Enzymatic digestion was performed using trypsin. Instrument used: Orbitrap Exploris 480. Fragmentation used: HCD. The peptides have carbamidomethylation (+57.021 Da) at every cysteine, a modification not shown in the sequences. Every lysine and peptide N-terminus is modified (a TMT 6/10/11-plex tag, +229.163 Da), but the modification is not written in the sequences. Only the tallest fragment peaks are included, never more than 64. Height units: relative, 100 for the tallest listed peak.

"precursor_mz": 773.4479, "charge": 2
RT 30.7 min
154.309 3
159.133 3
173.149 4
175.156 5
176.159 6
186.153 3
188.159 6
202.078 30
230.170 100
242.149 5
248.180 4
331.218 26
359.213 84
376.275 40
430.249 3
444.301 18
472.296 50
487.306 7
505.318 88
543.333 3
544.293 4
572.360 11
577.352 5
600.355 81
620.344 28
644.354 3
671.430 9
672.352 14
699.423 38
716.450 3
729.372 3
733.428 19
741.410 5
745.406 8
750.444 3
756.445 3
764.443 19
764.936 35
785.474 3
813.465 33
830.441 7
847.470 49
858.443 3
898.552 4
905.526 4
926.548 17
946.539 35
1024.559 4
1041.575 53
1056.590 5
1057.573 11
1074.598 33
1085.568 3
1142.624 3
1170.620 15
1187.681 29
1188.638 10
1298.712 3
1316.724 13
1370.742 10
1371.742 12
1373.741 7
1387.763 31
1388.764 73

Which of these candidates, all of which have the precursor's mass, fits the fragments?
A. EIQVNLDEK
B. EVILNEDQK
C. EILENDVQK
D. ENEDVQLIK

Answer: A

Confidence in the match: secure, 99%
Ions assigned: 230.170: tag ion, 242.149: int IQ, 331.218: a1, 359.213: b1, 376.275: y1, 444.301: a2, 472.296: b2, 487.306: y2-H2O, 505.318: y2, 572.360: a3, 600.355: b3, 620.344: y3, 671.430: a4, 699.423: b4, 733.428: y4, 764.443: parent-H2O++, 764.936: parent-NH3++, 785.474: a5, 813.465: b5, 830.441: y5-NH3, 847.470: y5, 898.552: a6, 926.548: b6, 946.539: y6, 1024.559: b7-NH3, 1041.575: b7, 1056.590: y7-H2O, 1057.573: y7-NH3, 1074.598: y7, 1142.624: a8, 1170.620: b8, 1187.681: y8